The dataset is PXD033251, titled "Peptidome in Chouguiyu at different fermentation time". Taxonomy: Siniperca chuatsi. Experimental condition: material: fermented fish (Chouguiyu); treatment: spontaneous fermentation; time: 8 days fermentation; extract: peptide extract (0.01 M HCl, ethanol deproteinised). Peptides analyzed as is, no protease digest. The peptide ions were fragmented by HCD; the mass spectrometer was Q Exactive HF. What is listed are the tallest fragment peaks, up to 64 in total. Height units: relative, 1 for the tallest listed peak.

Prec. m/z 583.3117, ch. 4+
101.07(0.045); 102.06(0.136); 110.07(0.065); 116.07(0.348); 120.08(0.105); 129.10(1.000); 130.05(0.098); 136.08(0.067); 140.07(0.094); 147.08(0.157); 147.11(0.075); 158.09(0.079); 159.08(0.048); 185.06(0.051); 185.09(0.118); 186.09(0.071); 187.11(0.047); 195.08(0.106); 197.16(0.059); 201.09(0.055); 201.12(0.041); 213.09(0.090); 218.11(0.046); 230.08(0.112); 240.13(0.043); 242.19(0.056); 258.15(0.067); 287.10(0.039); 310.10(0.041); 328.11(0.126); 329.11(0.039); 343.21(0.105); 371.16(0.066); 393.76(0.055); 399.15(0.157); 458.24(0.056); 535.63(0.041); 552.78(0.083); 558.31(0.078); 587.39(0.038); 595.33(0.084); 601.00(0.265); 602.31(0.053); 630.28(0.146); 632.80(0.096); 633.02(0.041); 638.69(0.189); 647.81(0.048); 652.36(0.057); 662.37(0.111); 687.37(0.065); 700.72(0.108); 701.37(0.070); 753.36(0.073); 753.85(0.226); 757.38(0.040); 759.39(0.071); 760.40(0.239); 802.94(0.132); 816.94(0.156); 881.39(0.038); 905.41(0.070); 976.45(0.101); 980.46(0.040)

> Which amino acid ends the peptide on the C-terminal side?
Glutamine, symbol Q.

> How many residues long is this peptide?
Number of residues: 20.

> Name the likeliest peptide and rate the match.
ETDAIQRTEELEEAKKKLAQ [99%]

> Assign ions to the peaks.
101.07 Q immonium, 102.06 a1, 130.05 y1-NH3, 147.08 y1, 201.09 y2-NH3, 213.09 b2-H2O, 218.11 y2, 328.11 b3-H2O, 393.76 y7^2+, 399.15 b4-H2O, 558.31 y14^3+, 587.39 y5, 601.00 y15^3+, 638.69 y16^3+, 662.37 y17^3+, 700.72 y18^3+

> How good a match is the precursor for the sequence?
m/z (calc) = 583.3104; error = +2.2 ppm.

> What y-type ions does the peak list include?
y1, y2, y5, y7, y14, y15, y16, y17 and y18.